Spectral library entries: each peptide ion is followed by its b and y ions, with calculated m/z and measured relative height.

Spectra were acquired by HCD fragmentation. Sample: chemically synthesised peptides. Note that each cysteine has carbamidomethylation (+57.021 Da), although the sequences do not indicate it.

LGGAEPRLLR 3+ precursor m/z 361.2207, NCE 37
171.11: 6 <b2>,
175.12: 52 <y1>,
228.13: 3 <b3>,
279.20: 2 <y4++>,
288.20: 10 <y2>,
327.72: 100 <y5++>,
392.25: 1 <y6++>,
401.29: 18 <y3>,
427.76: 3 <y7++>,
456.27: 12 <y8++>,
484.79: 64 <y9++>,
654.44: 2 <y5>,
681.37: 4 <b7>,
794.45: 4 <b8>

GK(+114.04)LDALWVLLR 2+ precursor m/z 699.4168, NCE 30
175.12: 12 <y1>,
288.20: 7 <y2>,
300.17: 33 <b2>,
401.29: 16 <y3>,
413.25: 18 <b3>,
500.36: 14 <y4>,
528.28: 9 <b4>,
599.31: 10 <b5>,
686.43: 28 <y5>,
799.52: 18 <y6>,
870.56: 27 <y7>,
898.48: 10 <b7>,
985.58: 68 <y8>,
1098.67: 100 <y9>

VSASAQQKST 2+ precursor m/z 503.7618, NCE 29
120.07: 27 <y1>,
187.11: 71 <b2>,
207.10: 24 <y2>,
258.14: 7 <b3>,
335.19: 29 <y3>,
345.18: 11 <b4>,
375.19: 8 <y7++>,
410.71: 16 <y8++>,
416.21: 6 <b5>,
444.23: 8 <b9++>,
454.23: 10 <y9++>,
463.25: 25 <y4>,
544.27: 6 <b6>,
591.31: 19 <y5>,
662.35: 39 <y6>,
672.33: 7 <b7>,
749.38: 66 <y7>,
820.42: 82 <y8>,
887.46: 6 <b9>,
907.45: 100 <y9>

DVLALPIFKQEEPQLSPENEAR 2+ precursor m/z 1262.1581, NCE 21
175.12: 11 <y1>,
246.16: 15 <y2>,
328.19: 16 <b3>,
399.22: 33 <b4>,
489.24: 13 <y4>,
512.31: 25 <b5>,
715.34: 27 <y6>,
802.37: 31 <y7>,
869.51: 9 <b8>,
1006.51: 100 <y17++>,
1063.05: 13 <y18++>,
1098.57: 13 <y19++>,
1125.67: 11 <b10>,
1140.56: 96 <y10>,
1155.11: 13 <y20++>,
1204.64: 47 <y21++>,
1269.61: 24 <y11>,
1383.75: 53 <b12>,
1398.65: 13 <y12>,
1526.71: 18 <y13>,
1654.80: 9 <y14>,
1808.98: 11 <b16>

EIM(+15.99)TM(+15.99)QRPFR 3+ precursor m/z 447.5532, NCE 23
175.12: 1 <y1>,
243.13: 3 <b2>,
288.17: 3 <y4++>,
352.20: 12 <y5++>,
419.24: 5 <y3>,
425.72: 19 <y6++>,
476.25: 100 <y7++>,
549.76: 77 <y8++>,
606.30: 1 <y9++>

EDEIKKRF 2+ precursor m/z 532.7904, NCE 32
166.09: 13 <y1>,
245.08: 22 <b2>,
322.19: 21 <y2>,
346.23: 20 <y5++>,
374.12: 44 <b3>,
410.76: 38 <y6++>,
450.25: 72 <b7++>,
468.27: 53 <y7++>,
578.38: 100 <y4>,
691.46: 41 <y5>,
820.50: 22 <y6>,
935.53: 15 <y7>

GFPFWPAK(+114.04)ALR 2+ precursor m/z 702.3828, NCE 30
175.12: 2 <y1>,
205.10: 2 <b2>,
288.20: 1 <y2>,
302.15: 7 <b3>,
359.24: 2 <y3>,
385.24: 4 <y6++>,
449.22: 4 <b4>,
478.28: 12 <y7++>,
600.34: 41 <y9++>,
635.30: 6 <b5>,
672.42: 3 <y5>,
769.47: 100 <y6>,
955.55: 30 <y7>,
1102.62: 9 <y8>,
1199.67: 7 <y9>

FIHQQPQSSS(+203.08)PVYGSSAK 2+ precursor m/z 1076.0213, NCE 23
305.18: 4 <y3>,
392.21: 2 <y4>,
398.22: 26 <b3>,
449.24: 15 <y5>,
526.28: 32 <b4>,
612.30: 17 <y6>,
654.34: 100 <b5>,
751.39: 1 <b6>,
808.42: 22 <y8>,
877.42: 2 <y15++>,
879.45: 11 <b7>,
945.95: 64 <y16++>,
966.48: 20 <b8>,
1053.51: 6 <b9>,
1098.53: 7 <y9>,
1185.56: 2 <y10>,
1272.60: 4 <y11>,
1343.62: 5 <b10>,
1497.71: 46 <y13>,
1539.74: 3 <b12>,
1625.77: 7 <y14>,
1753.82: 4 <y15>

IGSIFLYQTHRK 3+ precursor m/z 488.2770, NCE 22
171.11: 9 <b2>,
258.14: 3 <b3>,
416.72: 2 <y6++>,
473.27: 4 <y7++>,
541.32: 1 <y4>,
546.80: 24 <y8++>,
603.34: 8 <y9++>,
646.86: 40 <y10++>,
669.38: 2 <y5>,
675.37: 100 <y11++>,
832.44: 2 <y6>

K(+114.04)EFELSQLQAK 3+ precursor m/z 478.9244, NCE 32
147.11: 17 <y1>,
218.15: 30 <y2>,
230.15: 3 <y4++>,
294.18: 1 <y5++>,
324.65: 3 <b4++>,
337.70: 4 <y6++>,
346.21: 30 <y3>,
372.19: 30 <b2>,
424.71: 4 <b6++>,
459.29: 81 <y4>,
519.26: 39 <b3>,
587.35: 43 <y5>,
648.30: 92 <b4>,
674.38: 100 <y6>,
761.38: 30 <b5>,
787.47: 22 <y7>,
848.41: 6 <b6>,
916.51: 5 <y8>,
976.47: 5 <b7>,
1063.58: 1 <y9>

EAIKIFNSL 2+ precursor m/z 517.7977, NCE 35
132.10: 91 <y1>,
201.09: 38 <b2>,
219.13: 100 <y2>,
314.17: 10 <b3>,
333.18: 9 <y3>,
442.27: 8 <b4>,
452.25: 1 <b8++>,
480.25: 5 <y4>,
555.35: 16 <b5>,
593.33: 3 <y5>,
702.42: 14 <b6>,
721.42: 30 <y6>,
816.46: 10 <b7>,
834.51: 17 <y7>,
903.49: 6 <b8>,
905.55: 2 <y8>